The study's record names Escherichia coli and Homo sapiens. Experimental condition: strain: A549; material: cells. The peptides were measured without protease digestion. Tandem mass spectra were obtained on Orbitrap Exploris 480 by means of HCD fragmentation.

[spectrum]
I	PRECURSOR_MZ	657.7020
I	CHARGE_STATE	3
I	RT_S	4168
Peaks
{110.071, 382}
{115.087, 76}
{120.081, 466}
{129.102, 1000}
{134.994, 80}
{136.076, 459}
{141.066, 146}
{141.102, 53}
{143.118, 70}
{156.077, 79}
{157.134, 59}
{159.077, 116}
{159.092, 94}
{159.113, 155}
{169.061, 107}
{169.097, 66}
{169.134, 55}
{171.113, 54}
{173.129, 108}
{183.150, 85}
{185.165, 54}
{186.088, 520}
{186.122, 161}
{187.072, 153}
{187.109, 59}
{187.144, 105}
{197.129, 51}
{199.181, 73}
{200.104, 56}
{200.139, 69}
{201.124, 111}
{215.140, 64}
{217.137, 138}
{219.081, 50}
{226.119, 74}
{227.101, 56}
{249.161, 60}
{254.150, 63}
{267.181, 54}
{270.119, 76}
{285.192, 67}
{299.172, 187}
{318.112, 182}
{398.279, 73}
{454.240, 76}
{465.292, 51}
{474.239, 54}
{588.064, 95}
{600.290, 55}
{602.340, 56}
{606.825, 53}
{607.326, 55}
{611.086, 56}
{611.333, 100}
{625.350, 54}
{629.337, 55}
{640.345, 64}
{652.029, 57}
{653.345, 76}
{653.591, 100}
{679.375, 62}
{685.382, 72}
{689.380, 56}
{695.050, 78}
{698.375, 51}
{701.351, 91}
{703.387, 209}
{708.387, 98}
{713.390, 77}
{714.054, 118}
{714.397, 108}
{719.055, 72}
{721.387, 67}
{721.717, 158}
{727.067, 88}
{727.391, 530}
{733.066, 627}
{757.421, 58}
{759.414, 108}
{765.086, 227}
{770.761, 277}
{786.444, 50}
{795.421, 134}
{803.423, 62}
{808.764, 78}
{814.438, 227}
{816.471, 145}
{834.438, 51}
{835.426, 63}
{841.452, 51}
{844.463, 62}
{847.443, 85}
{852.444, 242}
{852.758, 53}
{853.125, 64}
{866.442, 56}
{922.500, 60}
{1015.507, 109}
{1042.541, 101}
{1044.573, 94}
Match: KGVDEATIIDILTKRNNA (prob. 90%)
PTMs: none
Formula: C84H147N25O29
Backbone bonds with an ion: 12 of 17
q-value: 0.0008
Protein match: Annexin A1 (ANXA1, P04083)
Location: 58-75
Species: Homo sapiens
Observed mass: 1970.084 Da
Residues whose order the peaks leave open: K1-G2, E5-A6, R15-A18
Fragment matches:
ion	m/z
b2-NH3	169.097
y2-H2O	186.088
b2	186.122
y2-NH3	187.072
b3-H2O	267.181
b3	285.192
y4	474.239
b6	600.290
y5	602.340
precursor-NH3³⁺	652.029
b13²⁺	685.382
b7	701.351
y6	703.387
y14²⁺	786.444
b8	814.438
y7	816.471
y15-NH3²⁺	835.426
b10	1042.541
y9	1044.573